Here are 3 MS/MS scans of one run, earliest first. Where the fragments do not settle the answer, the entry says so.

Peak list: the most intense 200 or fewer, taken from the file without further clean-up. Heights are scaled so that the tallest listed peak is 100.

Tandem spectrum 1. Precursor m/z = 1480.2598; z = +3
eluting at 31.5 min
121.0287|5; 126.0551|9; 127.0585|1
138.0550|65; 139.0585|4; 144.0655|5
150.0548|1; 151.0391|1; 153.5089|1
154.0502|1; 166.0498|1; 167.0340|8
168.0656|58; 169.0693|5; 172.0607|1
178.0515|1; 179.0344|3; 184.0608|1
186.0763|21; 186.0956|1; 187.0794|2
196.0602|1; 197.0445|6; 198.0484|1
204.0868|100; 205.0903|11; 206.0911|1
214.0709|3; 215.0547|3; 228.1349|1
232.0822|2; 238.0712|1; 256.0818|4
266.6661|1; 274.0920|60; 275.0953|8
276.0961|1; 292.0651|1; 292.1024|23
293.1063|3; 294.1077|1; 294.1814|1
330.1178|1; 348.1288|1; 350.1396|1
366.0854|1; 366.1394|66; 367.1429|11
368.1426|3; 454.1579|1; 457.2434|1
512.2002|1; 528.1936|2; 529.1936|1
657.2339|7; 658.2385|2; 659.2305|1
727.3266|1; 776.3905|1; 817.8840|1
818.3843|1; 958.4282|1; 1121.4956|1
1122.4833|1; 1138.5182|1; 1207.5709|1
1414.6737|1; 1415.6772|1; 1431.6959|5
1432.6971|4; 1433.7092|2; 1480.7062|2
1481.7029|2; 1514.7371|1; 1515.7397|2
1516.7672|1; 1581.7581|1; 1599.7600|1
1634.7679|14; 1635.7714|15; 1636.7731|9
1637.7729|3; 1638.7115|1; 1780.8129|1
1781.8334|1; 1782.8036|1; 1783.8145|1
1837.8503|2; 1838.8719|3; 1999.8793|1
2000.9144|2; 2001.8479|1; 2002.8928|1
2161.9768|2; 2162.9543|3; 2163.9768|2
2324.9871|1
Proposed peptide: none found
Observed mass: 4437.758 Da

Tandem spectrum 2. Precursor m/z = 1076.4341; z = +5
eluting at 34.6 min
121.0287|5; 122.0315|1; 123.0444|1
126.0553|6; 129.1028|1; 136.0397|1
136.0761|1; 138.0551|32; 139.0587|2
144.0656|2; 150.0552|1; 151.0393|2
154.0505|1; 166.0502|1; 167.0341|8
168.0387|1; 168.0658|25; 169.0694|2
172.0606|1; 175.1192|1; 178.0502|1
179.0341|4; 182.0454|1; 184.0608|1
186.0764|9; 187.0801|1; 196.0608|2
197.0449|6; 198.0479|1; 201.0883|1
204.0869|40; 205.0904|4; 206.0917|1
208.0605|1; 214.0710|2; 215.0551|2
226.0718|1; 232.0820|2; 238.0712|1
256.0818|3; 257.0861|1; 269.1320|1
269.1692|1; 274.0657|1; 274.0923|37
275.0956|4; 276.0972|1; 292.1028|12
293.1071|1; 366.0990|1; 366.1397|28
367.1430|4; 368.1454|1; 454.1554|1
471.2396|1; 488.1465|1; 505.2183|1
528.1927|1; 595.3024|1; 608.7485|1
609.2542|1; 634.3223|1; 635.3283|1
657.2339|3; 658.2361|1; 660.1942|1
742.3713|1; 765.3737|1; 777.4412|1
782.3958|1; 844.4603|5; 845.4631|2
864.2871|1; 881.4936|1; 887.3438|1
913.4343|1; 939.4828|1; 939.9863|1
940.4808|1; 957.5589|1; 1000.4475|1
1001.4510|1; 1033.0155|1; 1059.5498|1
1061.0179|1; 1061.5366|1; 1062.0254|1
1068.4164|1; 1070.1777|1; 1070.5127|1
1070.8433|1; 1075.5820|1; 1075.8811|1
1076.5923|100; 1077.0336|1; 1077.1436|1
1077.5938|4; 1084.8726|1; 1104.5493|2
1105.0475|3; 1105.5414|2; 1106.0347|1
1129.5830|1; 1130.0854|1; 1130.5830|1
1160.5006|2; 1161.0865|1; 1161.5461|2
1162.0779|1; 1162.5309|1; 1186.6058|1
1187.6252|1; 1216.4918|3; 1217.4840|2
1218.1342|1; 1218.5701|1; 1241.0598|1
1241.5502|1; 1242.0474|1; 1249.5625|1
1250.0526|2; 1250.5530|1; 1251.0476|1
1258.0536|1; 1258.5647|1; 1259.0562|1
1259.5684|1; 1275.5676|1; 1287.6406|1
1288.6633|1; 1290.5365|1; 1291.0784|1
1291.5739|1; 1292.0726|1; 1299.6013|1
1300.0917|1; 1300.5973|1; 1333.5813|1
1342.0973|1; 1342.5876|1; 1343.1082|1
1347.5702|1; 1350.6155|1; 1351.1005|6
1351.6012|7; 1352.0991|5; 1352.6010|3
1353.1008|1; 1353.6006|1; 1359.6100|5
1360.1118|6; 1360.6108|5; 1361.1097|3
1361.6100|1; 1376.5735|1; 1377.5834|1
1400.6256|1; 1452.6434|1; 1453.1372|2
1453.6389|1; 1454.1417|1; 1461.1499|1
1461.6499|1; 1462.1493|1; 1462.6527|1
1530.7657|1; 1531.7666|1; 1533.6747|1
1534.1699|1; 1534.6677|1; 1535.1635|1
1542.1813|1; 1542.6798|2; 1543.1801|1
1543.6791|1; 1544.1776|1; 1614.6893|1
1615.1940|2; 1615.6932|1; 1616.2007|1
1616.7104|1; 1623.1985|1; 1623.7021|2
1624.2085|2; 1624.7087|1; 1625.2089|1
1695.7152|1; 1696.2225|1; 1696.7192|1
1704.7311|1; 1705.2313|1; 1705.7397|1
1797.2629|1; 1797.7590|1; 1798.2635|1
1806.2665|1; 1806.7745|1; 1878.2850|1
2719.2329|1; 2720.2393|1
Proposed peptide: no reliable match
Observed mass: 5377.134 Da

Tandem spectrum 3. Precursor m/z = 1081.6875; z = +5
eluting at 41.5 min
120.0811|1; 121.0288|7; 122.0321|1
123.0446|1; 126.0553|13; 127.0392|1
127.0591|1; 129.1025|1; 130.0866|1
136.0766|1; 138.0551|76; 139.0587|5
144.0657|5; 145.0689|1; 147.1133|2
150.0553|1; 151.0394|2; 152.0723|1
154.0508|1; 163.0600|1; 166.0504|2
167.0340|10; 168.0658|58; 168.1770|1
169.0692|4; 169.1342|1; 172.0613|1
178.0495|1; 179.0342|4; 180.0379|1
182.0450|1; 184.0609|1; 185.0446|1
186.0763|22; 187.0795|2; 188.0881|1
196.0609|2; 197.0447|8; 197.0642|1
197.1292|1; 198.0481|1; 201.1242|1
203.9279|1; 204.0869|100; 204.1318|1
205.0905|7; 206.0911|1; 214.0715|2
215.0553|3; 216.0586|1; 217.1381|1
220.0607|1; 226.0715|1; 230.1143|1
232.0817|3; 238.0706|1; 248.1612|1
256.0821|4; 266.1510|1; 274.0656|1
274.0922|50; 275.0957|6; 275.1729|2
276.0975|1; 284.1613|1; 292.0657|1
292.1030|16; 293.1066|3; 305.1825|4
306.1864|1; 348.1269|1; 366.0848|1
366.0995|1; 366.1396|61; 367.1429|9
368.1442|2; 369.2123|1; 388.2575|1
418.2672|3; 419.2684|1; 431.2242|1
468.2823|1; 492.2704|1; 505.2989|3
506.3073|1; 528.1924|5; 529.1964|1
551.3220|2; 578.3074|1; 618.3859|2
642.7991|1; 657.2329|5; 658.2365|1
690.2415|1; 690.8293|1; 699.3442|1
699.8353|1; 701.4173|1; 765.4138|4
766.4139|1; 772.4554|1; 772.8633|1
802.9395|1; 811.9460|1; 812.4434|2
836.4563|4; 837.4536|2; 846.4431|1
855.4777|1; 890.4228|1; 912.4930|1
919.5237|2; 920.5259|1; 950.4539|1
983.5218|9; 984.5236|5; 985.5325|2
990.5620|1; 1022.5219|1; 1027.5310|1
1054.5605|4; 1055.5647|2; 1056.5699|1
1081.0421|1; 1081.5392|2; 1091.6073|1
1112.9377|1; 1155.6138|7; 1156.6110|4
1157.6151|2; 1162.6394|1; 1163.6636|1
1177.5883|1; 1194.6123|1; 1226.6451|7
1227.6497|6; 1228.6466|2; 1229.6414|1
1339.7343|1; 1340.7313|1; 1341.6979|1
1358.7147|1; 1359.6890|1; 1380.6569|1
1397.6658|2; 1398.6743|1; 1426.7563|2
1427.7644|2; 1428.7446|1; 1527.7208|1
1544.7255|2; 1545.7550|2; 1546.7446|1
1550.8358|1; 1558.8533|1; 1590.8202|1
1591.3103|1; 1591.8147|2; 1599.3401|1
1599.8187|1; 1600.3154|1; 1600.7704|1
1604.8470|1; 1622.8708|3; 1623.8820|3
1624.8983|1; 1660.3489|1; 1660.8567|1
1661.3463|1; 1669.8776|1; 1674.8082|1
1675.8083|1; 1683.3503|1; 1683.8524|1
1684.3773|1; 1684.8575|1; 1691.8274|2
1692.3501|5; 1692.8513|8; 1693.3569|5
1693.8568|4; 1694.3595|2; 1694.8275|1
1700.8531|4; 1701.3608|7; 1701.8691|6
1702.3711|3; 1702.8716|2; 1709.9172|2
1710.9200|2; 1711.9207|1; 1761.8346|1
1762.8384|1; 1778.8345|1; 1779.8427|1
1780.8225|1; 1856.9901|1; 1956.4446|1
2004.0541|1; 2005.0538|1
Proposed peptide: unidentified
Observed mass: 5403.401 Da

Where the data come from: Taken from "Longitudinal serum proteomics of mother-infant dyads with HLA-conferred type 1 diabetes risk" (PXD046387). This one is from Homo sapiens. Serum diluted in 8 M urea, reduced (DTT), alkylated (IAA), trypsin digested, SepPak desalted; 500 ng on EASY-nLC 1200 with 40 cm C18 column, Q Exactive HF, data-dependent top-15 HCD. Sample details: material: serum; clinical group: HLA-conferred type 1 diabetes risk; time: time of delivery. Enzymatic digestion was performed using trypsin. Spectra from Q Exactive HF, fragmentation method HCD.